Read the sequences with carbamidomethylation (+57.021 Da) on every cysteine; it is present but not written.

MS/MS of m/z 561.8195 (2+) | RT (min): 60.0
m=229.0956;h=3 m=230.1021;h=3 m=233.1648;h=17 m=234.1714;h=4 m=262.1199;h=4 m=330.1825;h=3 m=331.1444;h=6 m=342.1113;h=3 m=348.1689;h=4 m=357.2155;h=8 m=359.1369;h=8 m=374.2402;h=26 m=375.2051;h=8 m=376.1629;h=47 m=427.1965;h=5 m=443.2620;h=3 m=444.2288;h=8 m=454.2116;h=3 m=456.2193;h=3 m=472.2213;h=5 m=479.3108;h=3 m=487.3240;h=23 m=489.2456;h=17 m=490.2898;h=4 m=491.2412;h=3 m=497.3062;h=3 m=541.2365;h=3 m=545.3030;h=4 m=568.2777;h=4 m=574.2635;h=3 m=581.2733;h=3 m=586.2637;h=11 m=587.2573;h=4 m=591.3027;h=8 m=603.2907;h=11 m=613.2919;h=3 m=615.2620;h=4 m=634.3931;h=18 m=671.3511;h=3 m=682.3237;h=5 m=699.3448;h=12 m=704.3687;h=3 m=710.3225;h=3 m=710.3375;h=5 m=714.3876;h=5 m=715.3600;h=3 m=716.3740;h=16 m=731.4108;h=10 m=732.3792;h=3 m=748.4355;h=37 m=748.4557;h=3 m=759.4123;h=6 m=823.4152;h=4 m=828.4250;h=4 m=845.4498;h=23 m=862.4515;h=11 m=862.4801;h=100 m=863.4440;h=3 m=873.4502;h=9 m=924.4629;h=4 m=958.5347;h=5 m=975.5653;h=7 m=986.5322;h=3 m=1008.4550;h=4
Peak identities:
y3	374.24
y4	487.32
y5	634.39
y6	748.44
y7	862.48
y8	975.57
b3	375.21
b4	489.25
b7	863.44
y3-NH3	357.22
y6-NH3	731.41
y7-NH3	845.45
y8-NH3	958.53
b4-NH3	472.22
b6-NH3	732.38
a2	233.16
int(NN)	229.10
int(NF)	262.12
int(NNF)	376.16
Peptide candidates:
1) FINNFINLK - 90%
2) FINNFINIK - 10%
PTMs: none | Elemental formula: C54H83N13O13 | Monoisotopic mass: 1121.6233 Da | Intensity explained: 62% | Measured neutral mass: 1121.624 Da

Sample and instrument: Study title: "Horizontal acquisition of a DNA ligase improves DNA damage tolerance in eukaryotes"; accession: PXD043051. The sample analysed here came from Adineta vaga. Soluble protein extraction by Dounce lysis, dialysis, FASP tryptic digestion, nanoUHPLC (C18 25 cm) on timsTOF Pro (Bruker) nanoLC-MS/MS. The sample: material: whole animal soluble protein extract. Proteolysis: trypsin. The experiment used timsTOF Pro as its mass spectrometer.